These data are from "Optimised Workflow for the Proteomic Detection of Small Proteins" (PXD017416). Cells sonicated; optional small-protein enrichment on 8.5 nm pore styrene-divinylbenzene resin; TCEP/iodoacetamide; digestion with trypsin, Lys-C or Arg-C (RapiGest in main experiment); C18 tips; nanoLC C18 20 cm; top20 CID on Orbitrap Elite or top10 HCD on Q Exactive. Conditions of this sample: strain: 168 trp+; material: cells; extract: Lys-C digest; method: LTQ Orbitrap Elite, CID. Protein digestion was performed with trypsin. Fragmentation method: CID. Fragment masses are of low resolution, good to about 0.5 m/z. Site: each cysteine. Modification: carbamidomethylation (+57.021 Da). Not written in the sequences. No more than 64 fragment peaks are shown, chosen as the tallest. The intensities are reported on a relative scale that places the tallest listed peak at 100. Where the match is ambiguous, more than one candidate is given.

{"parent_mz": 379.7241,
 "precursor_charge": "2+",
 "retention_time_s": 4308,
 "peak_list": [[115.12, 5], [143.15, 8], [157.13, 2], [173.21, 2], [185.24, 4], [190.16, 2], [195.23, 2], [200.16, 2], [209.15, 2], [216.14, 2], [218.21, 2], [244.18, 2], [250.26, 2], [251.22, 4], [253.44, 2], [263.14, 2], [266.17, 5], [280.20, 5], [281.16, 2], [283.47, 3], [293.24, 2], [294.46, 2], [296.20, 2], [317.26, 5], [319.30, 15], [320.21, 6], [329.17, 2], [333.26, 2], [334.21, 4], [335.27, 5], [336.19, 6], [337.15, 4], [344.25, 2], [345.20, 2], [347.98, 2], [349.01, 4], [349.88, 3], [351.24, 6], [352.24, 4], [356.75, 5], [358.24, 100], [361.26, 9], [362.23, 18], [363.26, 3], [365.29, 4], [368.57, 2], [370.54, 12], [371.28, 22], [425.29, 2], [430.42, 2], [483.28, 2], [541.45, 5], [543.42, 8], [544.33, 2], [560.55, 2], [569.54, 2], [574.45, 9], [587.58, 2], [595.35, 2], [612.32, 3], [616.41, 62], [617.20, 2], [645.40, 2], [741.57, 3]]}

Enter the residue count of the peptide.
A total of 7 residues.

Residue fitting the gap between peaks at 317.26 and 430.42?
The observed gap, 113.16, agrees with the residue mass of leucine or isoleucine (L/I), 113.08.

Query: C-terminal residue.
K, that is, lysine.

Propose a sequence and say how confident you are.
(+43.01)-VGELVAK (prob. 0.85)

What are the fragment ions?
115.12 (a1) | 143.15 (b1) | 317.26 (y3) | 370.54 (prec-H2O++) | 430.42 (y4) | 612.32 (b6) | 616.41 (y6)

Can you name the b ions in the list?
b1 and b6.

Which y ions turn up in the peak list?
y3, y4 and y6.